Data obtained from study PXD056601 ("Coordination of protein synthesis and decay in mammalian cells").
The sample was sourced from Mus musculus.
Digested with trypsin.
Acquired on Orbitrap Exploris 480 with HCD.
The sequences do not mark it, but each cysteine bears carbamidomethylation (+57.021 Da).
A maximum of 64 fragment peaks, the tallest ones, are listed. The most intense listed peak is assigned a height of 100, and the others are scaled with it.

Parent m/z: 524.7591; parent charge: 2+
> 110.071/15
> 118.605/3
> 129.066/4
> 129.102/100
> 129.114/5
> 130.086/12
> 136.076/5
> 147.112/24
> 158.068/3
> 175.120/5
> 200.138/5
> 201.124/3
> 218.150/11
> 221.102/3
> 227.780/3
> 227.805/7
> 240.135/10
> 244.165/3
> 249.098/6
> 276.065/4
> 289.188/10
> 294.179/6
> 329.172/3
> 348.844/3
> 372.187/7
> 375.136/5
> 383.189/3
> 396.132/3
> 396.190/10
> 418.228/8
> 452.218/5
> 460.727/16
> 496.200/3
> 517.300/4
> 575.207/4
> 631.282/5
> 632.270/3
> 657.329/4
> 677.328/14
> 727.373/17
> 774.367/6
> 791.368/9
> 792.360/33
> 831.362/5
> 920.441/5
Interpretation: GAKDCVEAAK - 99%
Elemental formula: C42H73N13O16S; Share of listed intensity explained: 68%; Bond coverage: 8 of 9; Protein's organism: Mus musculus; Stretches of unproven order: G1-A2
What each peak is:
- 147.112: y1
- 218.150: y2
- 289.188: y3
- 418.228: y4
- 517.300: y5
- 677.328: y6
- 792.360: y7
- 920.441: y8
- 460.727: y8++
- 129.066: b2
- 372.187: b4
- 631.282: b6
- 831.362: b8
- 129.102: y1-H2O
- 130.086: y1-NH3
- 200.138: y2-H2O
- 201.124: y2-NH3
- 452.218: y8-NH3++
- 240.135: b3-NH3
- 276.065: internal DC